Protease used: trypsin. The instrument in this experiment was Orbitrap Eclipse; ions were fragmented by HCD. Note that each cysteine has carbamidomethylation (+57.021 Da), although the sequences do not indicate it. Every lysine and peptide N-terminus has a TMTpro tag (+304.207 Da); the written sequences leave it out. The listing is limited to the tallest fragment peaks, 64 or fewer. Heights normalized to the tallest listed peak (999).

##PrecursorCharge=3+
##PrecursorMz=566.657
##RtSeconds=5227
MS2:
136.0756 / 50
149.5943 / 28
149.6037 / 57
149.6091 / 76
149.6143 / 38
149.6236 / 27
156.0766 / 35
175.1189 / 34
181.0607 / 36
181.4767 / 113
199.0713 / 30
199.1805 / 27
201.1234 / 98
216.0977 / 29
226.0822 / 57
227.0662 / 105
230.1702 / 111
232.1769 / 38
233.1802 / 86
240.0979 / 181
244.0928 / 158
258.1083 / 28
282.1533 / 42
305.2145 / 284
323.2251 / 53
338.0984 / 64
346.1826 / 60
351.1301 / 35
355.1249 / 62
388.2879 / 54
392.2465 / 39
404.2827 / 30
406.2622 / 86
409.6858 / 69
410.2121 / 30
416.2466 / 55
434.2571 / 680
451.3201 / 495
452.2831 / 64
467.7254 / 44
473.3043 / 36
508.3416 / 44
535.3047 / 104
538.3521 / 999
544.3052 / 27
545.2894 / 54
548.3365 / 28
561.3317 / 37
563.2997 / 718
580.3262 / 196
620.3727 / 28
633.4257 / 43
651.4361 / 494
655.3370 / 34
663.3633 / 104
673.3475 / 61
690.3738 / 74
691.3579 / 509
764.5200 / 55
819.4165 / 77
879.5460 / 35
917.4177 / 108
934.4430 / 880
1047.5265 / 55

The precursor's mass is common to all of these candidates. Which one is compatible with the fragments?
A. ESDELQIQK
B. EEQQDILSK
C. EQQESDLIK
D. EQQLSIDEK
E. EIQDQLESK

Answer: B

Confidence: 99%
Peak labels: 201.1234 [internal-LS], 216.0977 [internal-QD-CO], 240.0979 [internal-EQ-H2O], 244.0928 [internal-QD], 258.1083 [internal-EQ], 305.2145 [intact tag], 406.2622 [a1], 434.2571 [b1], 451.3201 [y1], 535.3047 [a2], 538.3521 [y2], 545.2894 [b2-H2O], 563.2997 [b2], 633.4257 [y3-H2O], 651.4361 [y3], 663.3633 [a3], 673.3475 [b3-H2O], 691.3579 [b3], 764.5200 [y4], 819.4165 [b4], 879.5460 [y5], 917.4177 [b5-NH3], 934.4430 [b5], 1047.5265 [b6]